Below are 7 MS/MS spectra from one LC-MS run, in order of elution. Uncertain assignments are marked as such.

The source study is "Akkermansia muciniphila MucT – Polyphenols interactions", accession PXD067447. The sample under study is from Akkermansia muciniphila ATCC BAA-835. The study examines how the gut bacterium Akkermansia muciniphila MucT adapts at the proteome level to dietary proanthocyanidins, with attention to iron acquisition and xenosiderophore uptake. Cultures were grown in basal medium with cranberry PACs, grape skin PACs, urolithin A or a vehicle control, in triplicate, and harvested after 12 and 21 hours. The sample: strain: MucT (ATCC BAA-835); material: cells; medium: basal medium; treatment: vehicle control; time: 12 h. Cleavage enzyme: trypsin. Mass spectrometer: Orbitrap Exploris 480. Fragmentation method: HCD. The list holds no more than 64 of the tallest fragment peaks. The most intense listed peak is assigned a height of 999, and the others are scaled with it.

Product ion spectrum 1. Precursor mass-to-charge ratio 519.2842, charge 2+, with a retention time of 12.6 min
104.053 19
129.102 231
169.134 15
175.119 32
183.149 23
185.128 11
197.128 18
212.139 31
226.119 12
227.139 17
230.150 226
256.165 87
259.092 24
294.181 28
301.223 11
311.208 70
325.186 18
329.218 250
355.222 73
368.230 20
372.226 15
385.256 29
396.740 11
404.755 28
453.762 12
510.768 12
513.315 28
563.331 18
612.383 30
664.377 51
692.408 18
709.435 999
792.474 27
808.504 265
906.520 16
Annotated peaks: 175.12 [y1 +R]; 563.33 [y4 +QFI]; 664.38 [y5 +T]; 792.47 [y6 +K]; 396.74 [y6²⁺]; 906.52 [y7 +N]; 453.76 [y7²⁺]; 510.77 [prec-NH3²⁺]; 104.05 [M immonium]
Match: MNKTQFIR
P(correct): 90%
Likely also present: TKVPVQPLR [z=2] - 230.15 [b2]; 329.22 [b3]; 385.26 [y3]; 513.32 [y4]; 612.38 [y5]; 709.44 [y6]; 808.50 [y7]

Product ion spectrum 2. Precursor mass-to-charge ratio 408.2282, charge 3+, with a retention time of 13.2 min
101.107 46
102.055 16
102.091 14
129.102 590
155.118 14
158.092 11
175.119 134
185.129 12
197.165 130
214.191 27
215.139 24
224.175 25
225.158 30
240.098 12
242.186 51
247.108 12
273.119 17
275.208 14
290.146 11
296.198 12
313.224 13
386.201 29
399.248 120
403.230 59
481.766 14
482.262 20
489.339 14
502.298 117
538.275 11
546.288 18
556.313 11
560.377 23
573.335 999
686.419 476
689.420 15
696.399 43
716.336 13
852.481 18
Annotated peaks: 275.21 [y2 +KK]; 489.34 [y4 +TL]; 560.38 [y5 +A]; 689.42 [y6 +E]; 852.48 [y7 +Y]; 129.10 [y1-H2O]; 481.77 [y8-H2O²⁺]; 482.26 [y8-NH3²⁺]; 546.29 [y9-H2O²⁺]; 215.14 [a2]; 101.11 [K immonium]; 102.06 [E immonium]
Match: LEQYEATLKK
P(correct): 90%
Likely also present: KIAVLDR [z=2] - 175.12 [y1]; 242.19 [b2]; 290.15 [y2]; 313.22 [b3]; 403.23 [y3]; 502.30 [y4]; 573.34 [y5]; 686.42 [y6]

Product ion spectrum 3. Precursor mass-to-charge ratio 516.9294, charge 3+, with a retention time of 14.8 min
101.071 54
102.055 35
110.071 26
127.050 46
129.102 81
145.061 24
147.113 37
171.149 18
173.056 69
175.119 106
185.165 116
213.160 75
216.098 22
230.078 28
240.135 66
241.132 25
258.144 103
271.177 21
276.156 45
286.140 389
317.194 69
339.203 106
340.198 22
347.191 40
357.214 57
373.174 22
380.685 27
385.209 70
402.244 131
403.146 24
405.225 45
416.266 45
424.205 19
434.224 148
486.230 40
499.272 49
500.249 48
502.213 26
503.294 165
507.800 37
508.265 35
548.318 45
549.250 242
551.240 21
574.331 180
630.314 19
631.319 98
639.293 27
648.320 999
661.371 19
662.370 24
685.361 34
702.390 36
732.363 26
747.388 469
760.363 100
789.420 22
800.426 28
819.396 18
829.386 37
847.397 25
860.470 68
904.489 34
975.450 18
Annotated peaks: 175.12 [y1 +R]; 317.19 [y3 +AA]; 416.27 [y4 +V]; 503.29 [y5 +S]; 574.33 [y6 +A]; 702.39 [y7 +Q]; 789.42 [y8 +S]; 405.23 [b3 +TRF]; 631.32 [b5 +PE]; 760.36 [b6 +E]; 380.69 [b6²⁺]; 847.40 [b7 +S]; 424.21 [b7²⁺]; 975.45 [b8 +Q]; 685.36 [y7-NH3]; 241.13 [b2-NH3]; 829.39 [b7-H2O]; 732.36 [a6]; 819.40 [a7]; 240.14 [int. ASV-H2O]; 258.14 [int. ASV]; 101.07 [Q immonium]; 102.06 [E immonium]
Match: TRFPEESQASVAAR
P(correct): 99%
Likely also present: GDLVVDSAEK [z=2] - 147.11 [y1]; 173.06 [b2]; 276.16 [y2]; 286.14 [b3]; 347.19 [y3]; 385.21 [b4]; 434.22 [y4]; 549.25 [y5]; 648.32 [y6]; 747.39 [y7]; 860.47 [y8]

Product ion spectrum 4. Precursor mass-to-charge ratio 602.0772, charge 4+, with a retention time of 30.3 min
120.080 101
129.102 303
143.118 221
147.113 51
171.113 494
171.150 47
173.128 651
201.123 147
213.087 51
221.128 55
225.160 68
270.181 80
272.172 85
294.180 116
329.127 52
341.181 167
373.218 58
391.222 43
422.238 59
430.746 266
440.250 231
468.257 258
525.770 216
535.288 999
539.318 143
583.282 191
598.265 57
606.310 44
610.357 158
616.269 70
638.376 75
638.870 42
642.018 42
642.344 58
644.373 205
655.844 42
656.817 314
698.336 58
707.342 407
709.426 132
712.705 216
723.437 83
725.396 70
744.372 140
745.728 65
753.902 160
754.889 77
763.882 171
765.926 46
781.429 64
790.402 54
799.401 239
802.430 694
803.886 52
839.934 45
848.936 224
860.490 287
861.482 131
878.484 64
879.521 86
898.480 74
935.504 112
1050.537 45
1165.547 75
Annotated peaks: 272.17 [y2 +PR]; 373.22 [y3 +T]; 294.18 [y5²⁺ +TL]; 644.37 [y6 +G]; 781.43 [y7 +H]; 391.22 [y7²⁺]; 878.48 [y8 +P]; 935.50 [y9 +G]; 468.26 [y9²⁺]; 1050.54 [y10 +D]; 525.77 [y10²⁺]; 1165.55 [y11 +D]; 583.28 [y11²⁺]; 656.82 [y12²⁺ +F]; 707.34 [y13²⁺ +T]; 763.88 [y14²⁺ +L]; 799.40 [y15²⁺ +A]; 848.94 [y16²⁺ +V]; 898.48 [y17²⁺ +V]; 642.02 [y18³⁺ +K]; 712.71 [y20³⁺ +PD]; 745.73 [y21³⁺ +V]; 171.11 [b2 +VA]; 270.18 [b3 +V]; 610.36 [b6 +PDK]; 709.43 [b7 +V]; 879.52 [b9 +VA]; 430.75 [y8-H2O²⁺]; 698.34 [y13-H2O²⁺]; 790.40 [y15-H2O²⁺]; 839.93 [y16-H2O²⁺]; 143.12 [a2]; 802.43 [prec³⁺]; 213.09 [int. PD]; 341.18 [int. PDK]; 440.25 [int. VPDK]; 539.32 [int. PDKVV]; 120.08 [F immonium]
Match: VAVPDKVVALTFDDGPHGTLTPR
P(correct): 99%

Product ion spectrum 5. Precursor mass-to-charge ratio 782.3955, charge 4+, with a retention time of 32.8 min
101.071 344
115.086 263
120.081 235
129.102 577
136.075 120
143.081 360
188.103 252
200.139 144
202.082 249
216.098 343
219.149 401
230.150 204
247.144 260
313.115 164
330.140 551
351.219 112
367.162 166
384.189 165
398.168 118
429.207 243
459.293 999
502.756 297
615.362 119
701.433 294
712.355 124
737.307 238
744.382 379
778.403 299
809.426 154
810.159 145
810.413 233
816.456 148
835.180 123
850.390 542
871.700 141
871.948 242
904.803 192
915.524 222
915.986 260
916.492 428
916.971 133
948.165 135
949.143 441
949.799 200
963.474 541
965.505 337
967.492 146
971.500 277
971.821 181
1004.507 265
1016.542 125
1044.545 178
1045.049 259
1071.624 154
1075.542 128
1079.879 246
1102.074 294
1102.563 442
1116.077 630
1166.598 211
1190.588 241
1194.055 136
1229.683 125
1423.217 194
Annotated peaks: 701.43 [y6]; 351.22 [y6²⁺]; 816.46 [y7 +D]; 915.52 [y8 +V]; 1071.62 [y10 +GV]; 1229.68 [y12 +SA]; 216.10 [b2 +NT]; 1044.55 [y19-H2O²⁺]; 1045.05 [y19-NH3²⁺]; 398.17 [b4-H2O]; 188.10 [a2]; 136.08 [Y immonium]
Match: NTAEGYNVATDKYEDLLSAGVVDPTKVTR
P(correct): 60%
Likely also present: SNQVFVYTKPGMDITPTVMKELNKDAPEGFDPSKK [z=5] - 202.08 [b2]; 330.14 [b3]; 429.21 [b4]; 459.29 [y4]; 1004.51 [y9]; 1075.54 [y10]

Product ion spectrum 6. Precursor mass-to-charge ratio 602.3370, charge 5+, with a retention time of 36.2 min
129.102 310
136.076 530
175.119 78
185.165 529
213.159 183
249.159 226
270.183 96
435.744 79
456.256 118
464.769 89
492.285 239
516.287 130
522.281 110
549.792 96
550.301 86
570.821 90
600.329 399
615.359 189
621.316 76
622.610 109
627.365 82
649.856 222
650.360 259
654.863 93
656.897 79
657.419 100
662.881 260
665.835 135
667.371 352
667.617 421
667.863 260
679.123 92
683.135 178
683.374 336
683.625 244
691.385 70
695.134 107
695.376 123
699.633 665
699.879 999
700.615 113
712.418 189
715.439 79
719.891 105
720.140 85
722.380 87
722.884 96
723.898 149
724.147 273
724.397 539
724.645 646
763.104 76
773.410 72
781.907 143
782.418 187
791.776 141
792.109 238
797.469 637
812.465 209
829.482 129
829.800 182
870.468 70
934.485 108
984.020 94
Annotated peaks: 175.12 [y1 +R]; 516.29 [y4 +QVN]; 615.36 [y5 +V]; 464.77 [y8²⁺ +QGK]; 522.28 [y9²⁺ +D]; 213.16 [b2 +IV]; 724.40 [b6]; 456.26 [y8-NH3²⁺]; 185.17 [a2]
Match: IVEPERTILFRVPWIDDQGKVQVNR
P(correct): 90%

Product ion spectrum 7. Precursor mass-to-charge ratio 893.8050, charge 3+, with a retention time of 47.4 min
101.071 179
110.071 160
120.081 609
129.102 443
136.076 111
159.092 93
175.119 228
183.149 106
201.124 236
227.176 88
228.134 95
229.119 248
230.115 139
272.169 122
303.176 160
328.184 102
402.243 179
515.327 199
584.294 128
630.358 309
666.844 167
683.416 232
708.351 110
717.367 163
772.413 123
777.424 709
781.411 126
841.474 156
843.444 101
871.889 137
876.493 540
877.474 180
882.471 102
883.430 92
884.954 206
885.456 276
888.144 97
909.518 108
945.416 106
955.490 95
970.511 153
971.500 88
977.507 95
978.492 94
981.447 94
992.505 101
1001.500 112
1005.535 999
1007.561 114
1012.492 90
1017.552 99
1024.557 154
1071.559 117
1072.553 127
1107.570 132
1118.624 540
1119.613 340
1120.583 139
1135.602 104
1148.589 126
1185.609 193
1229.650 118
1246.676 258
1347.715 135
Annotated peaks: 175.12 [y1 +R]; 303.18 [y2 +Q]; 402.24 [y3 +V]; 515.33 [y4 +I]; 630.36 [y5 +D]; 777.42 [y6 +F]; 876.49 [y7 +V]; 1005.54 [y8 +E]; 1118.62 [y9 +I]; 1246.68 [y10 +Q]; 1347.72 [y11 +T]; 955.49 [y16²⁺]; 1119.61 [y19²⁺ +KIS]; 229.12 [b2 +DL]; 328.18 [b3 +V]; 683.42 [b6 +NKI]; 841.47 [b8 +SA]; 970.51 [b9 +E]; 1071.56 [b10 +T]; 1185.61 [b11 +N]; 666.84 [b12²⁺ +F]; 717.37 [b13²⁺ +T]; 781.41 [b14²⁺ +Q]; 1229.65 [y10-NH3]; 584.29 [b11-H2O²⁺]; 708.35 [b13-H2O²⁺]; 201.12 [a2]; 888.14 [prec-NH3³⁺]; 228.13 [int. VQ]; 230.12 [int. TQ]; 101.07 [Q immonium]; 120.08 [F immonium]; 1072.55 [b10 M+1]
Match: DLVNKISAETNFTQIEVFDIVQR
P(correct): 99%